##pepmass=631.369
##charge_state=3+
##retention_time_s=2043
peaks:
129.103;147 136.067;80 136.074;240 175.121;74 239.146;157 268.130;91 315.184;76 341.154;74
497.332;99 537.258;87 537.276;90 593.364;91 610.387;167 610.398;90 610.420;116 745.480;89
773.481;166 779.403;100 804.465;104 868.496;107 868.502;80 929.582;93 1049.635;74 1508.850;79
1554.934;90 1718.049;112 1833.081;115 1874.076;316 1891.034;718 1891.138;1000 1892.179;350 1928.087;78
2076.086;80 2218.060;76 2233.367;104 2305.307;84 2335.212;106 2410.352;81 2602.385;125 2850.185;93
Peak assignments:
175.12,y1
537.28,y5
779.40,y7
1508.85,y13
804.47,y14^2
868.50,y15^2
610.40,b5
773.48,b6
1554.93,b14
136.07,imm. Y
Best match: RQVLIYLARELAAGYR
Est. probability: 99%
PTMs: none | Formula: C86H142N26O22 | Calculated monoisotopic mass: 1891.0792 Da | Explained intensity: 19% | Backbone bonds with an ion: 9 of 15 | Source protein: Carboxypeptidase D (CPD, O75976) | Taxon: Homo sapiens | Stretches of unproven order: L7-R9, E10-L11, A12-G14

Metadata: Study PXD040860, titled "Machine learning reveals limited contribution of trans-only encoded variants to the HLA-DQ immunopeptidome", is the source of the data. In terms of species, the sample is from Homo sapiens. Recorded for this sample: run type: fraction series; strain: IHW09043; material: HLA-homozygous B lymphoblastoid cells; medium: RPMI with 15% fetal bovine serum and sodium pyruvate; extract: HLA-DQ-bound peptides (SPVL3 antibody affinity eluate); fraction: RP-HPLC fraction 26. These are peptides measured without any protease digest. MS used: TripleTOF 5600.